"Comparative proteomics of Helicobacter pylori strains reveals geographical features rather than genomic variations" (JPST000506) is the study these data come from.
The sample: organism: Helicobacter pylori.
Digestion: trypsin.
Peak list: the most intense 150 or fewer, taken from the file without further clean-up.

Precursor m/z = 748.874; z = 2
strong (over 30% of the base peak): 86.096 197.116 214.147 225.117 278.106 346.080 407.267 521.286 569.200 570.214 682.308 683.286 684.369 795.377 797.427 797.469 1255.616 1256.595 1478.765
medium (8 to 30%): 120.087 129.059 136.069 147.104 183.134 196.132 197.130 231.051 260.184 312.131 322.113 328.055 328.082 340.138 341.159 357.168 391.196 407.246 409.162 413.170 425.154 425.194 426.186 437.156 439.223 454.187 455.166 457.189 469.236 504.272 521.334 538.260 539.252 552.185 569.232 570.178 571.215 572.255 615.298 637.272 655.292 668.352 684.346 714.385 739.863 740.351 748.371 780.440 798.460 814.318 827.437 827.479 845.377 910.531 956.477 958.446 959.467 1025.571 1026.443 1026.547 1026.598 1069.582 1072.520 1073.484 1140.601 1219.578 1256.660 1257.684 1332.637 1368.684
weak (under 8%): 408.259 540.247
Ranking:
* QLDDDIIYNFLK (99%)
Modified residues: none; Theoretical neutral mass: 1495.7559 Da; Matched intensity: 34%; Bond coverage: 8 of 11; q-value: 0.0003; Observed mass: 1495.733 Da
Marked peaks: 407.267: y3 +FLK, 684.369: y5 +YN, 797.469: y6 +I, 910.531: y7 +I, 1025.571: y8 +D, 1140.601: y9 +D, 1255.616: y10 +D, 1368.684: y11 +L, 504.272: y4-NH3, 780.440: y6-NH3, 454.187: b4-H2O, 570.214: b5-NH3, 682.308: b6-H2O, 683.286: b6-NH3, 795.377: b7-H2O, 958.446: b8-H2O, 1073.484: b9-NH3, 1219.578: b10-H2O, 1332.637: b11-H2O, 391.196: int(IYN), 86.096: immonium L/I, 571.215: b5-NH3 iso1